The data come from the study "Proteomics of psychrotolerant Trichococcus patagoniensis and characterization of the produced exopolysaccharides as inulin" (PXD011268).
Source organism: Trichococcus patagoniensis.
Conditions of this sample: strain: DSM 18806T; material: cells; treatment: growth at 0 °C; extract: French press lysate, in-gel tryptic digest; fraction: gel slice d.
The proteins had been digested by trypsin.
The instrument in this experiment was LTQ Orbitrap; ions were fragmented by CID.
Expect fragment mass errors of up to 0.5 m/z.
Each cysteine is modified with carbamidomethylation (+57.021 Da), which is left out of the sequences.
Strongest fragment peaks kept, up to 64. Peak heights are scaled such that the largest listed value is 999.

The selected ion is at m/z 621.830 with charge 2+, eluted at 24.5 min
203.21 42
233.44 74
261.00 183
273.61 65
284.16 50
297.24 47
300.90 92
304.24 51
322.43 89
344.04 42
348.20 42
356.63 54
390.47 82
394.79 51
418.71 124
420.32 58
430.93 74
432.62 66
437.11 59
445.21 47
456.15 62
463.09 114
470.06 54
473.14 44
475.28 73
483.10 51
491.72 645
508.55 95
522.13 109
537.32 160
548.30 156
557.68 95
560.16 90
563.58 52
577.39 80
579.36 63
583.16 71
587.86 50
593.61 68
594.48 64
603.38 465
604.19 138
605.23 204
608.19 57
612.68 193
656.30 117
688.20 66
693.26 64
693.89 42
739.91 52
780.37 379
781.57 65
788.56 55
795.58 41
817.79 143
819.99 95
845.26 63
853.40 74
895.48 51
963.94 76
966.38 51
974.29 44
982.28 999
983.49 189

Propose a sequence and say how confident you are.
1. FISDSGVFSKR 99%

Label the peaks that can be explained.
261.00 (b2) | 348.20 (b3) | 445.21 (b4-H2O) | 463.09 (b4) | 491.72 (y9^2+) | 522.13 (a5) | 537.32 (y4) | 548.30 (y10^2+) | 612.68 (p-H2O^2+) | 688.20 (b7-H2O) | 693.26 (y6) | 780.37 (y7) | 781.57 (y7 iso1) | 853.40 (b8) | 895.48 (y8) | 982.28 (y9)